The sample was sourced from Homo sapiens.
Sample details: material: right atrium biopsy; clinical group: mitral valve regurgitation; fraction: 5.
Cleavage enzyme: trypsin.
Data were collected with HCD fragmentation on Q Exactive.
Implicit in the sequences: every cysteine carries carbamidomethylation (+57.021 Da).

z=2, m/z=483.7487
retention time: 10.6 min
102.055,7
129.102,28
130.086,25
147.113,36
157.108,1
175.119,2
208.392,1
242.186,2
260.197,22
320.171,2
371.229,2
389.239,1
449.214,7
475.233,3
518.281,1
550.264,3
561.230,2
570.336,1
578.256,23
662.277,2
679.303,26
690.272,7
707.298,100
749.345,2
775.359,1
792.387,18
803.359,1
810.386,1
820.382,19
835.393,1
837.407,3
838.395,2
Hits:
#1 EERYEIK - 85%
#2 something unlisted - 15%
Mods: none
Intensity explained: 94%
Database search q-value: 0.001
Source protein: Serine/threonine-protein kinase WNK2 (WNK2, Q9Y3S1)
Residues: 439-445
Taxon: Homo sapiens
Order not shown by the fragments: E1-Y4
Peaks accounted for: a1+ (102.055), y1-H2O+ (129.102), y1-NH3+ (130.086), y1+ (147.113), y2-H2O+ (242.186), y2+ (260.197), internal RY (320.171), y3-H2O+ (371.229), y3+ (389.239), internal ERY (449.214), p-NH3++ (475.233), a4+ (550.264), b4-NH3+ (561.230), b4+ (578.256), a5+ (679.303), b5-NH3+ (690.272), b5+ (707.298), a6+ (792.387), b6-NH3+ (803.359), b6+ (820.382)